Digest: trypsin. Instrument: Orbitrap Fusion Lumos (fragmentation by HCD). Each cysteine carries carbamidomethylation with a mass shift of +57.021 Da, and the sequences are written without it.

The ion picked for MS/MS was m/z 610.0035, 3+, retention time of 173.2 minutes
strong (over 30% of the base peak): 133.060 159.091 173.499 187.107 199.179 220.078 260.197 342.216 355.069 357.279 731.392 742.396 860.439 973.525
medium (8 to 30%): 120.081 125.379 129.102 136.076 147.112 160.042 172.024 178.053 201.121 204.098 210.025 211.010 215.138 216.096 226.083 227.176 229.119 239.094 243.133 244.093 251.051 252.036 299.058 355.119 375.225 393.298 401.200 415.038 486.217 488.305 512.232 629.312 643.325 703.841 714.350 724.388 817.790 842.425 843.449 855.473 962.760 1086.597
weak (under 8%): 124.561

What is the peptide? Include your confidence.
VTAEDLILIENELDIK
Chance of being right: 99%
Competing matches: none

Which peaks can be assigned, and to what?
129.10 -> y1-H2O, 147.11 -> y1, 201.12 -> b2, 260.20 -> y2, 375.23 -> y3, 401.20 -> b4, 486.22 -> int IENE, 488.31 -> y4, 629.31 -> b6, 724.39 -> b7-H2O, 731.39 -> y6, 742.40 -> b7, 842.43 -> y7-H2O, 855.47 -> b8, 860.44 -> y7, 973.53 -> y8, 1086.60 -> y9

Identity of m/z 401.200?
m/z 401.200 is due to b4, that is, the first 4 residues (VTAE), charge 1+.

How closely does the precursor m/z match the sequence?
Compared with the calculated m/z (610.0032), the error amounts to +0.5 ppm.

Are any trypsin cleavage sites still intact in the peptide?
There are none.

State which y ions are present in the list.
y1, y2, y3, y4, y6, y7, y8 and y9.